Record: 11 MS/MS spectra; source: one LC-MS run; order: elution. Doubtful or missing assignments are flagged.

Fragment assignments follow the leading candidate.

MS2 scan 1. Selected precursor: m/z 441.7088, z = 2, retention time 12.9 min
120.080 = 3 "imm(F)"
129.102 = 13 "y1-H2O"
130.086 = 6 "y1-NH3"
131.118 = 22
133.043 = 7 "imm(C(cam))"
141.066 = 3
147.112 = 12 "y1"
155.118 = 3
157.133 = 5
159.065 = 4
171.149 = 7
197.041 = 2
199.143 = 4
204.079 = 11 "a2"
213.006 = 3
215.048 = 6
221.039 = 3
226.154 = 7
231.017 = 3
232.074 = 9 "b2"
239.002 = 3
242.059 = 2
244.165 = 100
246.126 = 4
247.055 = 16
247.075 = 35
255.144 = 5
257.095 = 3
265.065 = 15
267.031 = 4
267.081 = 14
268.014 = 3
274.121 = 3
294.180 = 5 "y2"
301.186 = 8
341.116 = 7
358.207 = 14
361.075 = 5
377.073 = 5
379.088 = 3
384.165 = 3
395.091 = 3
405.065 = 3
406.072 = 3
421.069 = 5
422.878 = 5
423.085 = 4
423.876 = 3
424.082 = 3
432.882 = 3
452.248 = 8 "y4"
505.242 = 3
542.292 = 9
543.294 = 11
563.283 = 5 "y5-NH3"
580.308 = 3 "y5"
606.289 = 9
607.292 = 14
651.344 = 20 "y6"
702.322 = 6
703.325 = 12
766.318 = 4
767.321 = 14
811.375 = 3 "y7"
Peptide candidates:
  AC[+57.0215]AQGTFK, probability 0.99
Monoisotopic mass: 881.4065 Da | Precursor error: -4.0 ppm | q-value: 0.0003 | Protein match: Ephrin type-B receptor 4 (EPHB4, P54760) | Protein positions: 270-277 | Taxon: Homo sapiens

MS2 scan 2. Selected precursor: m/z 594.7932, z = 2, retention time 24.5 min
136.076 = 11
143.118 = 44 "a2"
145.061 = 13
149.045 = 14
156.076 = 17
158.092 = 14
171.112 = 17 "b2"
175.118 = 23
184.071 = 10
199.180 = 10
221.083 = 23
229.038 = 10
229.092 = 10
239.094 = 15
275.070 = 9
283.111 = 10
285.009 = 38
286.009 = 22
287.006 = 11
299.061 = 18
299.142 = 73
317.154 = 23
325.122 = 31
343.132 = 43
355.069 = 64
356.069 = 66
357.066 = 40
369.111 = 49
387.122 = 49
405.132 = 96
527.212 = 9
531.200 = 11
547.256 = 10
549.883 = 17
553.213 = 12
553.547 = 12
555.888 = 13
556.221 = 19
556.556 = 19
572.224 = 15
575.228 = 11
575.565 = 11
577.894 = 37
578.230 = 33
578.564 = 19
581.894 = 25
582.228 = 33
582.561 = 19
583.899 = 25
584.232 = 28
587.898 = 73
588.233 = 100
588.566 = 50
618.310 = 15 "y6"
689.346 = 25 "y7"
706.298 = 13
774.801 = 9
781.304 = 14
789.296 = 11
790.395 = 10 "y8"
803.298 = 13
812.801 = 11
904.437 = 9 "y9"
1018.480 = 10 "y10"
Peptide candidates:
  AVNNTAGDDLAK, probability 0.80
  something else, probability 0.20

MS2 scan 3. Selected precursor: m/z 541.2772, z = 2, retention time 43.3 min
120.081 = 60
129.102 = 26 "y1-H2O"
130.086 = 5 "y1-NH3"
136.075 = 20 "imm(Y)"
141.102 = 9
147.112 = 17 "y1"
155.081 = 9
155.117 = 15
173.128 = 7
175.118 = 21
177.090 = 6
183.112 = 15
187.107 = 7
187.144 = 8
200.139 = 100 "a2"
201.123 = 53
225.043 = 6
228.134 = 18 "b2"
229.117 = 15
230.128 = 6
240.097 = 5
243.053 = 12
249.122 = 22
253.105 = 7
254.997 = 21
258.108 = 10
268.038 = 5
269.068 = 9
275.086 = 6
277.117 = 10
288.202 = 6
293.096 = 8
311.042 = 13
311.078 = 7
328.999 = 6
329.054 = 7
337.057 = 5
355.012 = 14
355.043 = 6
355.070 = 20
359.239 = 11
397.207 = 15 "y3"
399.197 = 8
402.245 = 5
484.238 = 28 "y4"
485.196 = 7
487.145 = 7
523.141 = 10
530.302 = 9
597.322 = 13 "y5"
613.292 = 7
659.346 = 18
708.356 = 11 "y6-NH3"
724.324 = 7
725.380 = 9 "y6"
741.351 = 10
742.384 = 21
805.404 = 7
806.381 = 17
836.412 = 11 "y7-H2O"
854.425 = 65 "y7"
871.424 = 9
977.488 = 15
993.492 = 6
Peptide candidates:
  NIEQISSYK, probability 0.99
Monoisotopic mass: 1080.5451 Da | Precursor error: -4.9 ppm | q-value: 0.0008 | Protein match: Keratin, type I cytoskeletal 10 (KRT10, P13645) | Protein positions: 354-362 | Taxon: Homo sapiens

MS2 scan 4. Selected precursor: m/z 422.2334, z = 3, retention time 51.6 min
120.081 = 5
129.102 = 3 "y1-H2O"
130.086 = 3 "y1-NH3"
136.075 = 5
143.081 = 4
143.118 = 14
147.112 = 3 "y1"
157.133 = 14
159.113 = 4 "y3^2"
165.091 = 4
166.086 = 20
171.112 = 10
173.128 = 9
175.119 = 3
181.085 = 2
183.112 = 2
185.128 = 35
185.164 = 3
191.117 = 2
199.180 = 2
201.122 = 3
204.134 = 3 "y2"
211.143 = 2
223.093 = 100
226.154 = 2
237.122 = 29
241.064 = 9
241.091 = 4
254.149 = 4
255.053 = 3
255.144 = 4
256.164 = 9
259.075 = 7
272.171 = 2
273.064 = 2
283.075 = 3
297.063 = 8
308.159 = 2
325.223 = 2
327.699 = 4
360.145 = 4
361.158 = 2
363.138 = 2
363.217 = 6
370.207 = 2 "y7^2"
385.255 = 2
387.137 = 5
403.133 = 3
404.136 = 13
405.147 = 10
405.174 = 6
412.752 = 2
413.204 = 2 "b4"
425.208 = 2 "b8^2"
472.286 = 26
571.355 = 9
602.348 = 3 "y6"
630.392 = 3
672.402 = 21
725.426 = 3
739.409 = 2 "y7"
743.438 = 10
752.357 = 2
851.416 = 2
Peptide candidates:
  PSDLIHGEVLGK, probability 0.85
  something else, probability 0.15
Monoisotopic mass: 1263.6823 Da | Precursor error: -3.1 ppm | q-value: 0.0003 | Protein match: LIM domain kinase 1 (LIMK1, P53667) | Protein positions: 336-347 | Taxon: Homo sapiens

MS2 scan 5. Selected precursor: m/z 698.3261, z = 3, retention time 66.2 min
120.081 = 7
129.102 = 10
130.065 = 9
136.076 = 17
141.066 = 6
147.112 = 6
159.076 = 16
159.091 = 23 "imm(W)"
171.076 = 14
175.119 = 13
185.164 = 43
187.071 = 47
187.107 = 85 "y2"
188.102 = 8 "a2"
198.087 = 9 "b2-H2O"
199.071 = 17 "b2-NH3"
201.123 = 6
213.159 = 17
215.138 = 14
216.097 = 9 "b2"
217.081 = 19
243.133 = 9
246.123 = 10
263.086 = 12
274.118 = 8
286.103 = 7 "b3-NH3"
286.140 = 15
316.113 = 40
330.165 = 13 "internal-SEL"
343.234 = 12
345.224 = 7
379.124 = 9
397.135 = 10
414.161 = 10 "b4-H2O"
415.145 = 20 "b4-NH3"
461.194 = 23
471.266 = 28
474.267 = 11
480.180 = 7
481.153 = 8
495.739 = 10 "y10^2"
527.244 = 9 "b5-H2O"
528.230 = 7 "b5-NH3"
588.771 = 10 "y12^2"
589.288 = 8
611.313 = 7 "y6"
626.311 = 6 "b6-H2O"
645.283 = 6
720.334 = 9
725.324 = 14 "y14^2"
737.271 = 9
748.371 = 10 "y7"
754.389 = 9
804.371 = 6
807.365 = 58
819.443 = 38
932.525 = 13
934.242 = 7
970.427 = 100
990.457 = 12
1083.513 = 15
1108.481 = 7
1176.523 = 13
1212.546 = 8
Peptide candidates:
  QSSELVSWADGGQHSSIHPA, probability 0.90
Monoisotopic mass: 2091.9610 Da | Precursor error: -2.2 ppm | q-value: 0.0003 | Protein match: Nucleoside diphosphate kinase, mitochondrial (NME4, O00746) | Protein positions: 168-187 | Taxon: Homo sapiens

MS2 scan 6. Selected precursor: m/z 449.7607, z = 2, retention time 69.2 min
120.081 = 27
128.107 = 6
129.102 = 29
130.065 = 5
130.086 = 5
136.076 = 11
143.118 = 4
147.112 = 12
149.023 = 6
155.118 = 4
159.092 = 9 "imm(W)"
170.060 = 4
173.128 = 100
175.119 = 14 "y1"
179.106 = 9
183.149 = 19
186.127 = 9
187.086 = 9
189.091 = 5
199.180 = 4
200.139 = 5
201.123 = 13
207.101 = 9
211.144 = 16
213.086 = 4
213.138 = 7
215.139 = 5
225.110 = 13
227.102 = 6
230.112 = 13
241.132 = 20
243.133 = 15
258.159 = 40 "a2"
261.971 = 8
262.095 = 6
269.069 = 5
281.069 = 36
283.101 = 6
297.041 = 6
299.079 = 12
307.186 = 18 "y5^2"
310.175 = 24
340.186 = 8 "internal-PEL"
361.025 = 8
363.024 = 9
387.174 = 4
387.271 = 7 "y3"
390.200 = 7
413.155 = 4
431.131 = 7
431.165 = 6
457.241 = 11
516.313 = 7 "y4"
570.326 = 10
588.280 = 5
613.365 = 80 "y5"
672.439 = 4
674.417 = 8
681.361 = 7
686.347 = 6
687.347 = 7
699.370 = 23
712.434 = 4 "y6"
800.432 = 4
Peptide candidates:
  WVPELVR, probability 0.99
Monoisotopic mass: 897.5072 Da | Precursor error: -0.4 ppm | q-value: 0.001 | Protein match: Isoleucine--tRNA ligase, cytoplasmic (IARS1, P41252) | Protein positions: 435-441 | Taxon: Homo sapiens

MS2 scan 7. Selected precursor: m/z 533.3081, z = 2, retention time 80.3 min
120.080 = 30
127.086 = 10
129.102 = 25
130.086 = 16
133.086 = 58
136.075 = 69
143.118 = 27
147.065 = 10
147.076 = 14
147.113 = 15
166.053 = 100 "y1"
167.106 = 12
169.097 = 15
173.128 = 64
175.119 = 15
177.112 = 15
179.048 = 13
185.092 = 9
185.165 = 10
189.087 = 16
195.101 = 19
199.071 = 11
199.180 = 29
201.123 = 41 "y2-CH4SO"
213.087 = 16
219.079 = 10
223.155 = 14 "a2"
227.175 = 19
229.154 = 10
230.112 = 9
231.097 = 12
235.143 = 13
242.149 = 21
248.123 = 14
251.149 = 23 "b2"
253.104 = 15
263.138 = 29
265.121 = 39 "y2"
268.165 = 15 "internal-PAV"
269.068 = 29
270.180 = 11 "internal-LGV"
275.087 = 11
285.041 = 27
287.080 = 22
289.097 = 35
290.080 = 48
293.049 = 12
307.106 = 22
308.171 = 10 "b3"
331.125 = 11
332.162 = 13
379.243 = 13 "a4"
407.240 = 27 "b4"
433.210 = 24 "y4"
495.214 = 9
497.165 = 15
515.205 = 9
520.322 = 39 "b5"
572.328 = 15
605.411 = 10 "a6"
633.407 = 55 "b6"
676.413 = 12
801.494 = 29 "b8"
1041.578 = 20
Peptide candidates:
  HLGVILPAVM[+15.9949], probability 0.99
Monoisotopic mass: 1064.6052 Da | Precursor error: -3.4 ppm | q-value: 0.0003 | Protein match: Stalled ribosome sensor GCN1 (GCN1, Q92616) | Protein positions: 2108-2117 | Taxon: Homo sapiens

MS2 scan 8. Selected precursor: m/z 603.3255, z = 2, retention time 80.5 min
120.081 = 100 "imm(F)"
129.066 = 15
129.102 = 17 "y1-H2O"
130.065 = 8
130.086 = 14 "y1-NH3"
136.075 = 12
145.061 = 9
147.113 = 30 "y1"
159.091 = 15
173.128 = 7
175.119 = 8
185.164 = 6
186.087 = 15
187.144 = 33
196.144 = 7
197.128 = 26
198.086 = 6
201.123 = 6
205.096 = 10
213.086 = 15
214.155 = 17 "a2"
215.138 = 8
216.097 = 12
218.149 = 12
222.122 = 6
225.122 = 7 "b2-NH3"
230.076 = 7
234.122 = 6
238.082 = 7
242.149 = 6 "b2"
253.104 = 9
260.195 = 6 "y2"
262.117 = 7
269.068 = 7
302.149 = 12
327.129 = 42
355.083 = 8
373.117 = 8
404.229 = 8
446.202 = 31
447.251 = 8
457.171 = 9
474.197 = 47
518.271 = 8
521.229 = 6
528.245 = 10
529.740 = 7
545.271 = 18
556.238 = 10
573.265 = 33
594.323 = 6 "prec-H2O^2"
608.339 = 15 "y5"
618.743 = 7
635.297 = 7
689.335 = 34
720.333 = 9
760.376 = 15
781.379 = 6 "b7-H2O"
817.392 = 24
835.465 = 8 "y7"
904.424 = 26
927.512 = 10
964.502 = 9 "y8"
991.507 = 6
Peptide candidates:
  QLENLSNFIK, probability 0.80
  something else, probability 0.20

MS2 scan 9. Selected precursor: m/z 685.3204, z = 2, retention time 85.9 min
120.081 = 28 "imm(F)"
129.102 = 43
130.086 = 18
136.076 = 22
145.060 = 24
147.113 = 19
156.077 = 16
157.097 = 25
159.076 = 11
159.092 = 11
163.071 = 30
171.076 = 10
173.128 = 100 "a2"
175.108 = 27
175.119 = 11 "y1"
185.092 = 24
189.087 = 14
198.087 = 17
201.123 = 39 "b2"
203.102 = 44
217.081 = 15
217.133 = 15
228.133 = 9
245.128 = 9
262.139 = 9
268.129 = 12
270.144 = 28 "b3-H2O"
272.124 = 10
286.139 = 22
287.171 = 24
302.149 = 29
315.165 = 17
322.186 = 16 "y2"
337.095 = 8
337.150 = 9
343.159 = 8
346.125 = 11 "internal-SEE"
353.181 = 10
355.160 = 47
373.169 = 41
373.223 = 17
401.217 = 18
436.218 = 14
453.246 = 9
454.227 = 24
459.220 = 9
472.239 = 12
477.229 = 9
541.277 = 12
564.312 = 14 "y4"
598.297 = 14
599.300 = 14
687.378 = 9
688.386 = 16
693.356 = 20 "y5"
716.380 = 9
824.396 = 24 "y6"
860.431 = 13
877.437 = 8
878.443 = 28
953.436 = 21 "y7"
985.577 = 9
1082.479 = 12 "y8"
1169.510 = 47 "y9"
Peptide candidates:
  SLSEEMELEFR, probability 0.99
Monoisotopic mass: 1368.6231 Da | Precursor error: +2.3 ppm | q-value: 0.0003 | Protein match: Prolyl 3-hydroxylase 1 (P3H1, Q32P28) | Protein positions: 131-141 | Taxon: Homo sapiens

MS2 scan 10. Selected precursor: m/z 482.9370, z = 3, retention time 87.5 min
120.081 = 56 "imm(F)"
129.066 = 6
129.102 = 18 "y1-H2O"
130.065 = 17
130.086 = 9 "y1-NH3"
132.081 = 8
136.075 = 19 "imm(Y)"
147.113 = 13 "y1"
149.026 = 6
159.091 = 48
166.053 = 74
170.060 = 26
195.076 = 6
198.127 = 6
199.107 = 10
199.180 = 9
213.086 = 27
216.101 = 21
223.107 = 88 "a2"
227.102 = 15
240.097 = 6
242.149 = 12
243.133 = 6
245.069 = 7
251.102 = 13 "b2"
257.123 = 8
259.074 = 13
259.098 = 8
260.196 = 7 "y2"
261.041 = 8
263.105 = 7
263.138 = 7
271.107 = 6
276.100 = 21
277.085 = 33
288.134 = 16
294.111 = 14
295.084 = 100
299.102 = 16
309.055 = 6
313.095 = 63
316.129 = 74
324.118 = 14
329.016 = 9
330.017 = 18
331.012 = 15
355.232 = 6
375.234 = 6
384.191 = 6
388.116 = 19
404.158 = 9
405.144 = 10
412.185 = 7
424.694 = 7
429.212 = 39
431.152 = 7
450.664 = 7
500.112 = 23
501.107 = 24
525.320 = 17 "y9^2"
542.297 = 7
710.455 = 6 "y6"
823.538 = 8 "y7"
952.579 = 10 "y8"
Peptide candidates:
  SYFPEITHIVIK, probability 0.95
Monoisotopic mass: 1445.7919 Da | Precursor error: -1.9 ppm | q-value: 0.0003 | Protein match: Tyrosine-protein kinase JAK1 (JAK1, P23458) | Protein positions: 367-378 | Taxon: Homo sapiens

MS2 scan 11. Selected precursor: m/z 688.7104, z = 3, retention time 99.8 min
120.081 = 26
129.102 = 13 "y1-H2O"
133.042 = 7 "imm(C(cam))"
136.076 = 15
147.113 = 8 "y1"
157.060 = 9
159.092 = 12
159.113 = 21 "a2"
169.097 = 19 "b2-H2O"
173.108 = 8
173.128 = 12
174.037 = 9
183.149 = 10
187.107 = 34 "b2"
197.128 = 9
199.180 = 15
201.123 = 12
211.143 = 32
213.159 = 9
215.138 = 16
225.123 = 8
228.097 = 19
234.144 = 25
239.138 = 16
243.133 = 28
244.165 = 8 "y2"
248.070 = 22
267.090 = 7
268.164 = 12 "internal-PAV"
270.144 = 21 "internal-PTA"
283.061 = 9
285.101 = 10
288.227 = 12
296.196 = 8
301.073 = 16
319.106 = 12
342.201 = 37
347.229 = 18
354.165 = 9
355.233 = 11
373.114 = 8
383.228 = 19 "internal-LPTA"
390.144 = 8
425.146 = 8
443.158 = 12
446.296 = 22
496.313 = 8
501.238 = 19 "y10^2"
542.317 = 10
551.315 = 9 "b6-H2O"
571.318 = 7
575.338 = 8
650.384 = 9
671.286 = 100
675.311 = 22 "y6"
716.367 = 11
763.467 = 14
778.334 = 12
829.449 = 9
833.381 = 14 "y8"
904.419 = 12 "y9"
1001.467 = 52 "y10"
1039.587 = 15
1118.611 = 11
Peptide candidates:
  SVLPTAIPAVLPAASPC[+57.0215]SSPK with an M+1 precursor, probability 0.90
Monoisotopic mass: 2062.1133 Da | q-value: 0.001 | Protein match: Serine/threonine-protein kinase D3 (PRKD3, O94806) | Protein positions: 13-33 | Taxon: Homo sapiens

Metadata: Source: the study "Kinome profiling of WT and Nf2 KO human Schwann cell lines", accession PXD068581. Sampled organism(s): Homo sapiens. Kinome profiling of an immortalized human Schwann cell line (02.3 2lambda) comparing a control line with three NF2 knockout clones generated by CRISPR-Cas9, to find kinases altered by NF2 loss in schwannoma models. Kinases were enriched by multiplexed inhibitor beads and measured by LC-MS/MS. Digested with trypsin. The peptide ions were fragmented by HCD; the mass spectrometer was Q Exactive HF.